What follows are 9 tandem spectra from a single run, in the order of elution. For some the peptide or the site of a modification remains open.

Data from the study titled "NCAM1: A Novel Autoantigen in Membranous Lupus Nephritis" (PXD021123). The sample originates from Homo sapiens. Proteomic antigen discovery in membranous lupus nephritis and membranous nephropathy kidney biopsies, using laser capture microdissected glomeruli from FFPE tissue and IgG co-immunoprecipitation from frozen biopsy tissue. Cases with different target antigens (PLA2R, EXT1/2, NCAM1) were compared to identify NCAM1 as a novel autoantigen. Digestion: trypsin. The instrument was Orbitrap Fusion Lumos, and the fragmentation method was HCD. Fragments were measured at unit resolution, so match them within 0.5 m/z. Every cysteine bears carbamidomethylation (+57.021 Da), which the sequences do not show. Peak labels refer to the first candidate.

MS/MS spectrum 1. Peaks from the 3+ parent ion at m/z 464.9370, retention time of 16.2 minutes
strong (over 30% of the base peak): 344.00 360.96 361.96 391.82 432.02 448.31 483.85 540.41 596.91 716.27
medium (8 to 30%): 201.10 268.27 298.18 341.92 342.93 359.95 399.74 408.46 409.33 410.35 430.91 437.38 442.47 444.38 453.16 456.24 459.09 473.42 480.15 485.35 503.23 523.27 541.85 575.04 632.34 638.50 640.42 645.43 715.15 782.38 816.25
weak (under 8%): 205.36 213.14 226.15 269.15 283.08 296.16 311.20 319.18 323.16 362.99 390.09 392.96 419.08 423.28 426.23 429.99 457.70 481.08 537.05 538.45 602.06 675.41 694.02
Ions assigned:
  201.10 b2
  296.16 b3-H2O
  360.96 y9^3+
  391.82 y6^2+
  409.33 b4-H2O
  448.31 y7^2+
  459.09 parent-H2O^3+
  483.85 y8^2+
  503.23 y4
  540.41 y9^2+
  596.91 y10^2+
  632.34 y11^2+
  645.43 y5
  782.38 y6
Peptide candidates:
#1 EAILAIHK(+14.02)EAQR (high, 85%)

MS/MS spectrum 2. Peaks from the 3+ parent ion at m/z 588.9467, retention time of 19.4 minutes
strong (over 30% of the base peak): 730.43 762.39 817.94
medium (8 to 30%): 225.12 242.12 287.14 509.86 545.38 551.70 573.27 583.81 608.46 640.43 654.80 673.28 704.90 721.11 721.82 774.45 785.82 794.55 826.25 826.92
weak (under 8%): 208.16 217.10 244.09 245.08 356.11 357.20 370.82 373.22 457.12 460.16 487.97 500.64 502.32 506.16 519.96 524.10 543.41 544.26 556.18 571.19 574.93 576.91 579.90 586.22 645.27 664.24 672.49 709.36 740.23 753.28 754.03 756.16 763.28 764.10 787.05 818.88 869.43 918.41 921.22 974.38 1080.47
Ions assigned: -
Peptide candidates: no peptide assigned

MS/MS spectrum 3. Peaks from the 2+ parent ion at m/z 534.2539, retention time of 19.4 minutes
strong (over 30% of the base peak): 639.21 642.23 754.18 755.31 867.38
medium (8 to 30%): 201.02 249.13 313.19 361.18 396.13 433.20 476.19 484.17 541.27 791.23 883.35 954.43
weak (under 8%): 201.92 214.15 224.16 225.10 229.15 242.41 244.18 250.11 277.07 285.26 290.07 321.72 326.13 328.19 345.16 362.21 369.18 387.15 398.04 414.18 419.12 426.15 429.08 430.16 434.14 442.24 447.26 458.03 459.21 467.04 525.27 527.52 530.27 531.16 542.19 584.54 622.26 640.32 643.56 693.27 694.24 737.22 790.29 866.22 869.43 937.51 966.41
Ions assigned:
  201.02 b2
  361.18 y3
  362.21 y3 M+1
  459.21 y4-NH3
  476.19 y4
  484.17 y8^2+
  525.27 parent-H2O^2+
  622.26 y5-NH3
  639.21 y5
  640.32 y5 M+1
  737.22 y6-NH3
  754.18 y6
  867.38 y7
  966.41 y8
Peptide candidates:
#1 TVIDYN(+0.98)GER (high, 90%)

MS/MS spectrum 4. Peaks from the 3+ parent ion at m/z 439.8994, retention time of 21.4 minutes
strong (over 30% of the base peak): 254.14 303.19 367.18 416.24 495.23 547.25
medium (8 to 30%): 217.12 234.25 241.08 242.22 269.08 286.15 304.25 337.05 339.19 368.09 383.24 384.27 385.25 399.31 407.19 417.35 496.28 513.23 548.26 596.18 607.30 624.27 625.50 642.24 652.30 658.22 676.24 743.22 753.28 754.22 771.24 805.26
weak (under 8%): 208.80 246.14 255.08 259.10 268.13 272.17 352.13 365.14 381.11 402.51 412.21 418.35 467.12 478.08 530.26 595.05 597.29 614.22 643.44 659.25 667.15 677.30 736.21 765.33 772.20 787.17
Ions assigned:
  254.14 b2-H2O
  272.17 b2
  303.19 y2
  367.18 b3-H2O
  368.09 b3-H2O M+1
  416.24 y3
  417.35 y3 M+1
  467.12 y7^2+
  495.23 b4-H2O
  496.28 b4-H2O M+1
  513.23 b4
  530.26 y4-NH3
  547.25 y4
  548.26 y4 M+1
  624.27 b5-H2O
  642.24 b5
  676.24 y5
  677.30 y5 M+1
  753.28 b6-H2O
  771.24 b6
  772.20 b6 M+1
  805.26 y6
Peptide candidates:
#1 EK(+14.02)LQEEMLQR (moderate, 75%)
#2 E(+14.02)KLQEEMLQR (very low, 15%)

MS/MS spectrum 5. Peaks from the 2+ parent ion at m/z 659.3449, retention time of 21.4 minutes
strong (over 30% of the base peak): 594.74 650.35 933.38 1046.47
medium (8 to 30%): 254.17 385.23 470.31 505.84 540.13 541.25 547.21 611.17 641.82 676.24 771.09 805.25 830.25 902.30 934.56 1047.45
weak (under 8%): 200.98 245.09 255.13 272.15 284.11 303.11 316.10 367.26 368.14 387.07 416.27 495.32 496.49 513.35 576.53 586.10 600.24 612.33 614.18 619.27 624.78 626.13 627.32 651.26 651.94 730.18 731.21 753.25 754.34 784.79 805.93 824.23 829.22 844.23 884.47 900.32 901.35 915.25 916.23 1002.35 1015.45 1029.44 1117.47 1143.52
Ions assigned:
  254.17 b2-H2O
  272.15 b2
  303.11 y2
  367.26 b3-H2O
  385.23 b3
  416.27 y3
  495.32 b4-H2O
  513.35 b4
  547.21 y4
  594.74 y9^2+
  650.35 parent-H2O^2+
  676.24 y5
  753.25 b6-H2O
  805.25 y6
  902.30 b7
  933.38 y7
  934.56 y7 M+1
  1015.45 b8
  1029.44 y8-NH3
  1046.47 y8
  1047.45 y8 M+1
  1143.52 b9
Peptide candidates:
#1 EK(+14.02)LQEEMLQR (high, 85%)

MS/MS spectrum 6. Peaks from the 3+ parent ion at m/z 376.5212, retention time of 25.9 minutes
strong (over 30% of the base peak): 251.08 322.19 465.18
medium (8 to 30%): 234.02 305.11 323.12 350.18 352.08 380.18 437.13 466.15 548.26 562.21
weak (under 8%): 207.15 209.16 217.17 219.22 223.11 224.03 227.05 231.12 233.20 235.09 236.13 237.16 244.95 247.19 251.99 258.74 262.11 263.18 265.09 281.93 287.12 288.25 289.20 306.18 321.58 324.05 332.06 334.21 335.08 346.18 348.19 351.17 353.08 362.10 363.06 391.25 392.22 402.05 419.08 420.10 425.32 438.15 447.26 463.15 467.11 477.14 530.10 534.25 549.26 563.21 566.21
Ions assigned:
  223.11 a2
  251.08 b2
  305.11 y2-NH3
  322.19 y2 or a3
  350.18 b3
  351.17 b3 M+1
  437.13 y3
  438.15 y3 M+1
  465.18 b4
  466.15 b4 M+1
  562.21 b5
  563.21 b5 M+1
  566.21 y4
Peptide candidates:
#1 LHVDPEN(+0.98)FR (high, 90%)

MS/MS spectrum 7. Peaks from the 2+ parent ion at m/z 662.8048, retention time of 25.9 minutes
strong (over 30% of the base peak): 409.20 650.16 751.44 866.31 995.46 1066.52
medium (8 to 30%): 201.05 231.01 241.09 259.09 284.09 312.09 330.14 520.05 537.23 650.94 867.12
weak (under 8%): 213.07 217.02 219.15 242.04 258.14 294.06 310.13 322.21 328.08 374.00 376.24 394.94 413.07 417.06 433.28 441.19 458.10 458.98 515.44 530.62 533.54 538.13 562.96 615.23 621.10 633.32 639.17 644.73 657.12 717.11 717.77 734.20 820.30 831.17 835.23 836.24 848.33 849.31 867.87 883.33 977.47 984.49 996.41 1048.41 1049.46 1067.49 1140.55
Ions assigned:
  231.01 a2
  241.09 b2-H2O
  259.09 b2
  312.09 b3-H2O
  322.21 y2
  330.14 b3
  376.24 y6^2+
  409.20 y3
  441.19 b4-H2O
  537.23 y4
  538.13 y4 M+1
  633.32 y5-NH3
  650.16 y5
  751.44 y6
  848.33 y7-H2O
  849.31 y7-NH3
  866.31 y7
  867.12 y7 M+1
  977.47 y8-H2O
  995.46 y8
  996.41 y8 M+1
  1048.41 y9-H2O
  1066.52 y9
  1067.49 y9 M+1
Peptide candidates:
#1 EEAEN(+0.98)TLQSFR (high, 90%)

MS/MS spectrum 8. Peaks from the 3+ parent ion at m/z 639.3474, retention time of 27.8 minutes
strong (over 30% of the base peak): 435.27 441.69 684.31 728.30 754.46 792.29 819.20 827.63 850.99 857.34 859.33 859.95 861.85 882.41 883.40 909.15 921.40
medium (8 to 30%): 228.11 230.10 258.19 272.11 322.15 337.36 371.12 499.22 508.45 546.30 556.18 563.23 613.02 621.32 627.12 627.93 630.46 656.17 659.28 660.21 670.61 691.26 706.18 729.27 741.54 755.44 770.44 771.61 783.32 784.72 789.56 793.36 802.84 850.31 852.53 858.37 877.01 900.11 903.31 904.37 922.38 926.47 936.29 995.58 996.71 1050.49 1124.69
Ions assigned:
  322.15 y2
  435.27 y3
  441.69 b8^2+
  563.23 y4
  621.32 b6-H2O
  691.26 y5
  741.54 b13^2+
  754.46 b7
  755.44 b7 M+1
  792.29 y6
  793.36 y6 M+1
  802.84 y13^2+
  859.33 y14^2+
  882.41 b8
  883.40 b8 M+1
  900.11 y15-H2O^2+
  904.37 y7-NH3
  909.15 y15^2+
  921.40 y7
  922.38 y7 M+1
  995.58 b9
  996.71 b9 M+1
  1124.69 b10
Peptide candidates:
#1 VVLNK(+14.02)ADQIETQQLM(+15.99)R (moderate, 75%)
#2 VVLNKAD(+14.02)QIETQQLM(+15.99)R (very low, 10%)

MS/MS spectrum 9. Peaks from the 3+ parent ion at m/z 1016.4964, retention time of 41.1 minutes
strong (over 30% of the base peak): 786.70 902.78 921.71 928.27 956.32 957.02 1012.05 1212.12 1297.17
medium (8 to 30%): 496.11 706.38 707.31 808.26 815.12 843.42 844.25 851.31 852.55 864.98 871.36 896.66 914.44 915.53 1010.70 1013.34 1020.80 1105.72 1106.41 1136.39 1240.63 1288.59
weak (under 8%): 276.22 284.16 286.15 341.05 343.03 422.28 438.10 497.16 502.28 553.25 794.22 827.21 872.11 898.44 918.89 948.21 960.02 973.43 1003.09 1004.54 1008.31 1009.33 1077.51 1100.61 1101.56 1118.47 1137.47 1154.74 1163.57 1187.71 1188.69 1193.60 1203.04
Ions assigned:
  276.22 y2
  286.15 b3
  343.03 b4
  422.28 y7^2+
  438.10 b5-H2O
  502.28 y4
  706.38 y6
  707.31 y6 M+1
  786.70 y15^2+
  808.26 y24^3+
  815.12 y16^2+
  827.21 y25^3+
  843.42 y7
  844.25 y7 M+1
  864.98 y26^3+
  871.36 y17^2+ or b19-H2O^2+
  902.78 y27^3+
  914.44 y8
  921.71 y28^3+ or b20-H2O^2+
  928.27 y18^2+
  956.32 y19^2+
  1008.31 b11
  1009.33 b11 M+1
  1010.70 parent-H2O^3+
  1013.34 y9
  1020.80 y20^2+
  1100.61 y10
  1101.56 y10 M+1
  1105.72 y22^2+
  1118.47 b12-H2O
  1136.39 b12
  1137.47 b12 M+1
  1187.71 y11
  1188.69 y11 M+1
  1193.60 b13
  1288.59 y12
Peptide candidates:
#1 GLDGP(+15.99)P(+15.99)GPDGLQGP(+15.99)P(+15.99)GP(+15.99)P(+15.99)GTSSVAHGFLITR (very low, 35%)
#2 GLDGPP(+15.99)GP(+15.99)DGLQGP(+15.99)P(+15.99)GP(+15.99)P(+15.99)GTSSVAHGFLITR (very low, 35%)